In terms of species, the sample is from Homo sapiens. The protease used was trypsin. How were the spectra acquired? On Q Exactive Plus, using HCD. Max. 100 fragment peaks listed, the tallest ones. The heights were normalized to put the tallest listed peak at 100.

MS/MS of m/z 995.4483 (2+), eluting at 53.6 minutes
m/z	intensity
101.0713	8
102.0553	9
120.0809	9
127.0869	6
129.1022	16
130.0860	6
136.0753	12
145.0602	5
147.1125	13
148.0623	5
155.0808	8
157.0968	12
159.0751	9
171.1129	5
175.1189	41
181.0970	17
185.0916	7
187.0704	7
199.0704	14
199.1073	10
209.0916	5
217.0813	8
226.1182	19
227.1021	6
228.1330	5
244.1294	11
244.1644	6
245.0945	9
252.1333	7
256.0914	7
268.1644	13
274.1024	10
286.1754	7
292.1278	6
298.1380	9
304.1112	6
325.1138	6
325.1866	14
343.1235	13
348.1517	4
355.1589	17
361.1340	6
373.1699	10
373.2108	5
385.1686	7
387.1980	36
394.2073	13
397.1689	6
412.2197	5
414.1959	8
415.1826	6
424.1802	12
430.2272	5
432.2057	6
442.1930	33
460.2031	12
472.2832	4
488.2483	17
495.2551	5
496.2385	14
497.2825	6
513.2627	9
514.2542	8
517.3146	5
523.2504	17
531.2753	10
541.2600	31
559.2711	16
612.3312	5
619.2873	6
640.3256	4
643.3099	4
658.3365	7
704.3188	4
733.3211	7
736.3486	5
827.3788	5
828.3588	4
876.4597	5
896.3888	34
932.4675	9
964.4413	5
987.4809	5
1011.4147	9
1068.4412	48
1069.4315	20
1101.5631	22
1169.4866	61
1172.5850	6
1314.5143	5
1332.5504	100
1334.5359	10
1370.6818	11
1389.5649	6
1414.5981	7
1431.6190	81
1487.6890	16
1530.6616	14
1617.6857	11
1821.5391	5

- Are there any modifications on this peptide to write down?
  No modification to report.

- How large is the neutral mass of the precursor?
  1988.882 Da. Working: subtract the proton mass 1.00728 from the m/z, then multiply by 2.

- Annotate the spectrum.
  175.1189 = y1, 387.1980 = y3, 488.2483 = y4, 619.2873 = y5, 733.3211 = y6, 896.3888 = y7, 1011.4147 = y8, 1068.4412 = y9, 1169.4866 = y10, 1332.5504 = y11, 1431.6190 = y12, 157.0968 = b2, 244.1294 = b3, 373.1699 = b4, 460.2031 = b5, 559.2711 = b6, 658.3365 = b7, 1414.5981 = y12-NH3, 226.1182 = b3-H2O, 355.1589 = b4-H2O, 442.1930 = b5-H2O, 541.2600 = b6-H2O, 640.3256 = b7-H2O, 129.1022 = a2, 432.2057 = a5, 531.2753 = a6, 145.0602 = internal GS, 159.0751 = internal TG, 171.1129 = internal TP-CO, 181.0970 = internal TP-H2O, 199.0704 = internal SE-H2O, 199.1073 = internal TP, 217.0813 = internal SE, 256.0914 = internal GSE-H2O, 268.1644 = internal SVV-H2O, 274.1024 = internal GSE, 286.1754 = internal SVV, 304.1112 = internal SES, 361.1340 = internal GSES, 102.0553 = imm E, 136.0753 = imm Y

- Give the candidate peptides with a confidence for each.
  VGSESVVYTGDYNMTPDR (prob. 99%)

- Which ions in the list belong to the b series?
  b2, b3, b4, b5, b6 and b7.

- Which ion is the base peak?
  m/z 1332.5504 is identified as y11, representing the last 11 residues (YTGDYNMTPDR), charge 1+.

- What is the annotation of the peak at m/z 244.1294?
  m/z 244.1294 corresponds to b3, i.e. the first 3 residues (VGS), charge 1+.